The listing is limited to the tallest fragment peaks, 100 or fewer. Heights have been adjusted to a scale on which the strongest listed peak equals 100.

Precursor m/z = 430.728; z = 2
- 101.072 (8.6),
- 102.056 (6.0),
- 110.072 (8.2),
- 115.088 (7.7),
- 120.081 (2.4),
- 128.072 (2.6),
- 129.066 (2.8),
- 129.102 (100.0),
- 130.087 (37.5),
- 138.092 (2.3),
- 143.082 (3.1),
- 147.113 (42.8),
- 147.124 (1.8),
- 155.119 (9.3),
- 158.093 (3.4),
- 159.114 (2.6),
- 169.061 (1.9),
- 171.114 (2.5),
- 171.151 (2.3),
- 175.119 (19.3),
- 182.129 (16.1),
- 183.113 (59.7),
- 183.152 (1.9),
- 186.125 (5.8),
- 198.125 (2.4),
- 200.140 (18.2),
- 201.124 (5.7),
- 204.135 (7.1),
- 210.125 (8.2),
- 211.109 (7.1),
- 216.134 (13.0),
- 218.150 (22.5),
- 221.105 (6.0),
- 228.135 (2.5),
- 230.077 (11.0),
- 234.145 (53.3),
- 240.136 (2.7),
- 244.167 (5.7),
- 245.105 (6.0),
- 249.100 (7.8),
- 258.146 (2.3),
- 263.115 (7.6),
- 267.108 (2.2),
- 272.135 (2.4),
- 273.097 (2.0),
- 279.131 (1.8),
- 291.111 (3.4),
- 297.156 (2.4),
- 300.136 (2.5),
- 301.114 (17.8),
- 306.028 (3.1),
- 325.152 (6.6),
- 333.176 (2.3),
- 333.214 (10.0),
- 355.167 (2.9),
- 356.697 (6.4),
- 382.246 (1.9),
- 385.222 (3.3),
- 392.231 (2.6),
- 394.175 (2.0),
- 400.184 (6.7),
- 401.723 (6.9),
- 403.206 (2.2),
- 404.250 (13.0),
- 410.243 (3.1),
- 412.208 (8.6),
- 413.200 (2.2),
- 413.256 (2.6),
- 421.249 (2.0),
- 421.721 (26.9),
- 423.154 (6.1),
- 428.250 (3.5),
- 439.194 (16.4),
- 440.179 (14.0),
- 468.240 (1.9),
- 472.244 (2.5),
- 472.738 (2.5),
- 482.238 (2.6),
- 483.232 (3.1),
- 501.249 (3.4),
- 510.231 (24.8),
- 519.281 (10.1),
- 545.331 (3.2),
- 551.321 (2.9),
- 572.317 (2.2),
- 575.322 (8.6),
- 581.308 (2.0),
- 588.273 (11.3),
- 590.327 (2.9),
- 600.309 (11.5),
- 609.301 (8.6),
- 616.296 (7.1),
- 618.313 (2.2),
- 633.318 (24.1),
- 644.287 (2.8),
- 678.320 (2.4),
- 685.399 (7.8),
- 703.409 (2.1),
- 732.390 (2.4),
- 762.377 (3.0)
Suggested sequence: QVNDAVSK, 99%
Modified residues: none
Molecular formula: C35H61N11O14
Intensity explained: 56%
Bonds covered: 7 of 7
Protein match: Succinate-semialdehyde dehydrogenase, mitochondrial (ALDH5A1, P51649)
Protein's organism: Homo sapiens
Ion assignments: {"147.11": "y1", "234.15": "y2", "333.21": "y3", "404.25": "y4", "519.28": "y5", "633.32": "y6", "732.39": "y7", "228.14": "b2", "129.10": "y1-H2O", "130.09": "y1-NH3", "216.13": "y2-H2O", "616.30": "y6-NH3", "210.13": "b2-H2O", "211.11": "b2-NH3", "325.15": "b3-NH3", "439.19": "b4-H2O", "440.18": "b4-NH3", "510.23": "b5-H2O", "609.30": "b6-H2O", "101.07": "a1", "200.14": "a2", "421.72": "prec-H2O++", "171.11": "internal AV", "230.08": "internal ND", "240.14": "internal AVS-H2O", "258.15": "internal AVS", "301.11": "internal NDA", "400.18": "internal VNDA"}

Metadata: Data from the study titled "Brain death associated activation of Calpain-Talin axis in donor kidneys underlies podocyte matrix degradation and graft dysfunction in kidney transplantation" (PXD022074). Sample organism: Homo sapiens. Sample details: run type: fraction series; material: kidney cortex biopsy, pooled; fraction: gel slice 13. The proteins underwent trypsin digestion. The instrument used was Q Exactive HF.